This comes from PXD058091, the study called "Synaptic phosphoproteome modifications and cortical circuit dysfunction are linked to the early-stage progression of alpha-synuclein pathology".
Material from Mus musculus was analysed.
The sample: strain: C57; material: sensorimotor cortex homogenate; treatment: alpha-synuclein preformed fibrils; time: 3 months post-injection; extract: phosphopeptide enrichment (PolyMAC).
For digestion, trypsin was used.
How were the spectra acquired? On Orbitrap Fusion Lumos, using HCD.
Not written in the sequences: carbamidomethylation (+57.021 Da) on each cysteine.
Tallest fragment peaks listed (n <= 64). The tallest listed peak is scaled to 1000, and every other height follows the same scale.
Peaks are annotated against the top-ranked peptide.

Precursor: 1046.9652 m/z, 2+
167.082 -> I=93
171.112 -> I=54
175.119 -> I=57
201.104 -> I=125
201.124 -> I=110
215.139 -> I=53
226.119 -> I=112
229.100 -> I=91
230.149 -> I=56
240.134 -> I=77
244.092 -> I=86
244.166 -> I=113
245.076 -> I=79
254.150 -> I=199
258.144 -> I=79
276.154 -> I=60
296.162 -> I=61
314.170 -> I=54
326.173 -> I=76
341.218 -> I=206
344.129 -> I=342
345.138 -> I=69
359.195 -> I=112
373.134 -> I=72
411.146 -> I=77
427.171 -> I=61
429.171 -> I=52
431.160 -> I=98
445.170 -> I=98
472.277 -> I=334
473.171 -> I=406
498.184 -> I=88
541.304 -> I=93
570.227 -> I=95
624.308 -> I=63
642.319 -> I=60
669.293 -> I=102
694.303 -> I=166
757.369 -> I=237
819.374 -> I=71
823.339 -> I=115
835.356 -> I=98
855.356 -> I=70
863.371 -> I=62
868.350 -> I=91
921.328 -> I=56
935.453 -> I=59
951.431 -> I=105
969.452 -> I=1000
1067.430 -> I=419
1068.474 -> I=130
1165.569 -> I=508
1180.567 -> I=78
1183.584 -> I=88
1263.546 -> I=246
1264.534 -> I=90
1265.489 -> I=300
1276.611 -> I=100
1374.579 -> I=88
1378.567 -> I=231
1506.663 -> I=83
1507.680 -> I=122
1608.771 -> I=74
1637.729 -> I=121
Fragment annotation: 175.119 y1; 244.092 b3; 345.138 a4; 373.134 b4; 694.303 b13^2+; 835.356 y6; 1265.489 y10; 1378.567 y11; 1506.663 y12
Peptide call: AGDELTKLGEEDEQGWCR (good, 90%)
Mods: only the fixed ones | Elemental formula: C86H133N25O34S | Mass error: -0.4 ppm | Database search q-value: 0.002 | From protein: Protein kinase C and casein kinase substrate in neurons protein 1 (Pacsin1, Q61644) | Taxon: Mus musculus | Measured neutral mass: 2091.916 Da